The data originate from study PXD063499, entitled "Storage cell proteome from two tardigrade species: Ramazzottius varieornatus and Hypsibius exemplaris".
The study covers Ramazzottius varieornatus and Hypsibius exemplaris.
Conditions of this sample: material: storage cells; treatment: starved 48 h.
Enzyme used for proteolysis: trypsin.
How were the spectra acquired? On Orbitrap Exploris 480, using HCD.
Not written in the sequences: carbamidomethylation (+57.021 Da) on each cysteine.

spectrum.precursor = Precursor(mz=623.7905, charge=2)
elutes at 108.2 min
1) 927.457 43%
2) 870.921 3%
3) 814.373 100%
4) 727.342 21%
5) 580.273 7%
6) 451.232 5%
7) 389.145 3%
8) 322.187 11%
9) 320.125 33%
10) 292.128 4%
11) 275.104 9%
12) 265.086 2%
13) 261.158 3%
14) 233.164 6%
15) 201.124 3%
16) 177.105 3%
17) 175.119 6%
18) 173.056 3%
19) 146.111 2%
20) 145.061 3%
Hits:
- DGFISFEEFR, probability 0.99
PTMs: none | Formula: C58H79N13O18 | Calculated mass: 1245.5666 Da | Intensity explained: 92% | Cleavages seen: 8 of 9 | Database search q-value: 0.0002 | Taxon: Ramazzottius varieornatus | Neutral mass: 1245.566 Da | Residues the ladder does not order: D1-G2
Annotated peaks:
145.061 a2+
173.056 b2+
175.119 y1+
201.124 int. IS
233.164 int. FI-CO
261.158 int. FI
292.128 a3+
320.125 b3+
322.187 y2+
451.232 y3+
580.273 y4+
727.342 y5+
814.373 y6+
927.457 y7+